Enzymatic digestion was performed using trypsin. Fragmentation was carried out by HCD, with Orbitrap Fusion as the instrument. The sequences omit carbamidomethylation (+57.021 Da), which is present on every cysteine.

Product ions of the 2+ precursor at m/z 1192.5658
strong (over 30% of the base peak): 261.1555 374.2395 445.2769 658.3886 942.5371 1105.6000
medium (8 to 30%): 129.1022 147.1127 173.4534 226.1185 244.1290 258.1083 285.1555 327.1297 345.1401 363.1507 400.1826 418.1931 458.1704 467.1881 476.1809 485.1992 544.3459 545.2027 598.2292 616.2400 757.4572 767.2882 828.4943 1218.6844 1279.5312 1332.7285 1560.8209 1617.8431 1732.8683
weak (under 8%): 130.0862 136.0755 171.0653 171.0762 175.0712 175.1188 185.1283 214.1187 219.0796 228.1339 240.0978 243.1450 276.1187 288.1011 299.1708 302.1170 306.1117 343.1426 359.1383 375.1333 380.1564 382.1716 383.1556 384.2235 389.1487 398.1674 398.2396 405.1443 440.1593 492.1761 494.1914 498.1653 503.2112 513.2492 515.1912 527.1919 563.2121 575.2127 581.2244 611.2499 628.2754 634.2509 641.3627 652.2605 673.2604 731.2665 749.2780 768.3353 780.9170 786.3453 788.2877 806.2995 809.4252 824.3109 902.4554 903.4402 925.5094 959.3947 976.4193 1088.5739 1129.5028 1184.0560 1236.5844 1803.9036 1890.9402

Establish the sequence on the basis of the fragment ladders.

Converting the precursor at m/z 1192.5658 (2+) to neutral mass gives 2383.117 Da.

y fragments, read from the C-terminus, starting with one water and one proton (19.018):
y1 147.1127: +128.0949 = K
y2 261.1555: +114.0428 = N
y3 374.2395: +113.0840 = L/I
y4 445.2769: +71.0374 = A
y5 544.3459: +99.0690 = V
y6 658.3886: +114.0427 = N
y7 757.4572: +99.0686 = V
y8 828.4943: +71.0371 = A
y9 942.5371: +114.0428 = N
y10 1105.6000: +163.0629 = Y
y11 1218.6844: +113.0844 = L/I
y12 1332.7285: +114.0441 = N
y14 1560.8209: +228.0924 = tentatively D + L/I, or E + V, or M + P, or N + N, order unknown
y15 1617.8431: +57.0222 = G
y16 1732.8683: +115.0252 = D
y17 1803.9036: +71.0353 = A
y18 1890.9402: +87.0366 = S
Between the last y ion and the whole peptide (MH+): 493.18 = unidentified residues

Start at 1.007 (a proton) and follow the b series from the N-terminus:
b2 175.0712: +174.0639 = a mass that would fit S + S
b3 276.1187: +101.0475 = T
b4 363.1507: +87.0320 = S
b5 494.1914: +131.0407 = M
b6 581.2244: +87.0330 = S
b7 652.2605: +71.0361 = A
b8 767.2882: +115.0277 = D
b9 824.3109: +57.0227 = G
b? 1279.5312: +455.2203 = unidentified residues

Putting the steps together: [174.0639 Da]TSMSADG[228.0924 Da]NLYNAVNVALNK. This is not a full sequence. Read L as L or I.

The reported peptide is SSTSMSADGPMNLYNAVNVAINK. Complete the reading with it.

The gap of 174.0639 is SS, calculated 174.064.
The gap of 228.0924 is PM, calculated 228.093.
The peptide's calculated mass is 2383.115 Da.

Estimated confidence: 0.99
Annotation:
* 129.1022 = y1-H2O
* 130.0862 = y1-NH3
* 136.0755 = imm. Y
* 147.1127 = y1
* 175.0712 = b2
* 185.1283 = int(AI)
* 214.1187 = int(VN)
* 219.0796 = int(SM)
* 228.1339 = int(NL)
* 243.1450 = y2-H2O
* 244.1290 = y2-NH3
* 258.1083 = b3-H2O
* 261.1555 = y2
* 276.1187 = b3
* 285.1555 = int(NAV)
* 288.1011 = int(SMS-H2O)
* 299.1708 = int(AIN)
* 306.1117 = int(SMS)
* 343.1426 = int(PMN)
* 345.1401 = b4-H2O
* 363.1507 = b4
* 374.2395 = y3
* 384.2235 = int(AVNV)
* 398.2396 = int(NVAI)
* 405.1443 = int(MSAD)
* 445.2769 = y4
* 476.1809 = b5-H2O
* 494.1914 = b5
* 544.3459 = y5
* 563.2121 = b6-H2O
* 581.2244 = b6
* 634.2509 = b7-H2O
* 641.3627 = y6-NH3
* 652.2605 = b7
* 658.3886 = y6
* 749.2780 = b8-H2O
* 757.4572 = y7
* 767.2882 = b8
* 780.9170 = y14++
* 806.2995 = b9-H2O
* 809.4252 = y15++
* 824.3109 = b9
* 828.4943 = y8
* 902.4554 = y17++
* 925.5094 = y9-NH3
* 942.5371 = y9
* 1088.5739 = y10-NH3
* 1105.6000 = y10
* 1184.0560 = precursor-NH3++
* 1218.6844 = y11
* 1279.5312 = b13
* 1332.7285 = y12
* 1560.8209 = y14
* 1617.8431 = y15
* 1732.8683 = y16
* 1803.9036 = y17
* 1890.9402 = y18